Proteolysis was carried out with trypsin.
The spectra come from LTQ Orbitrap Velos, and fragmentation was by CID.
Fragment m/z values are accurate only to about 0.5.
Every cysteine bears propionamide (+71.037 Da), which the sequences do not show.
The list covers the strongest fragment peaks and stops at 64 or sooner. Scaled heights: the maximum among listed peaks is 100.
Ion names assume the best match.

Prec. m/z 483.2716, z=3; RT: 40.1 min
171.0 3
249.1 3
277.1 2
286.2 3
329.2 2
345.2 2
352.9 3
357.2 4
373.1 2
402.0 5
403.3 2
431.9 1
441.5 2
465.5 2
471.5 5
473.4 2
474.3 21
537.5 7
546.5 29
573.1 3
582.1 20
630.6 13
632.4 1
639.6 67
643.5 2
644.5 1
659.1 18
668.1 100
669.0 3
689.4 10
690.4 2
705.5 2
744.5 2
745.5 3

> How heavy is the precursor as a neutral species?
1446.793 Da. Working: subtract the proton mass 1.00728 from the m/z, then multiply by 3.

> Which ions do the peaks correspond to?
473.4 → y4
744.5 → y7
441.5 → y8++
546.5 → y10++
582.1 → y11++
639.6 → y12++
668.1 → y13++
171.0 → b2
286.2 → b3
357.2 → b4
352.9 → b7++
537.5 → y10-H2O++
630.6 → y12-H2O++
659.1 → y13-H2O++

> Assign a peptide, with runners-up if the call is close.
IGDAPLHTGLANLR
Probability correct: 99%

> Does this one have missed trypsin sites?
Count: 0.

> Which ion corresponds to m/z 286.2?
At m/z 286.2: b3, corresponding to the first 3 residues (IGD), charge 1+.